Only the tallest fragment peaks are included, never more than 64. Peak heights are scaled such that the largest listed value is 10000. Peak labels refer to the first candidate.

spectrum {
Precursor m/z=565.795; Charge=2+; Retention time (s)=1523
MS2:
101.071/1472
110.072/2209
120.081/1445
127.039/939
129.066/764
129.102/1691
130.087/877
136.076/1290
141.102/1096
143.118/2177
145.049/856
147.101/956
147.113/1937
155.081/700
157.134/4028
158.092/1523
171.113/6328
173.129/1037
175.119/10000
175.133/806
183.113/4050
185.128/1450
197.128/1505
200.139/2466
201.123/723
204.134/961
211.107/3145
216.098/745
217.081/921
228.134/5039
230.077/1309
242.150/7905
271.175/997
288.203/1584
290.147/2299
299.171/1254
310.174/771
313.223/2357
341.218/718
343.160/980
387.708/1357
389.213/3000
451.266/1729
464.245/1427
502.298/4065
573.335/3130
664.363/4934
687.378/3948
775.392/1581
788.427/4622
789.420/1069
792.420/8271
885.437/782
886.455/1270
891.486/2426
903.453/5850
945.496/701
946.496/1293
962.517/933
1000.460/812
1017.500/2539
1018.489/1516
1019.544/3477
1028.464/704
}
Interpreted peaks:
175.119  y1
290.147  y2
389.213  y3
502.298  y4
573.335  y5
687.378  y6
788.427  y7
903.453  y8
1017.500  y9
228.134  b2
343.160  b3
158.092  y1-NH3
885.437  y8-H2O
1000.460  y9-NH3
211.107  b2-NH3
200.139  a2
299.171  int NAL
ID: LNDTNALVDR, near certain
Matched intensity: 38%; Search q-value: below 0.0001; Source protein: AAA+ ATPase domain-containing protein (CHLRE_14g627576v5, A0A2K3CYE9); Location: 2749-2758; Protein's organism: Chlamydomonas reinhardtii; Residues whose order the peaks leave open: none

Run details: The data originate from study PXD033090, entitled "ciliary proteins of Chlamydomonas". The sample material stems from Chlamydomonas reinhardtii. Recorded for this sample: strain: 21gr (CC-1690, mt+); genotype: wild type; material: cilia. Protein cleavage by trypsin. Spectra from Q Exactive HF, fragmentation method HCD.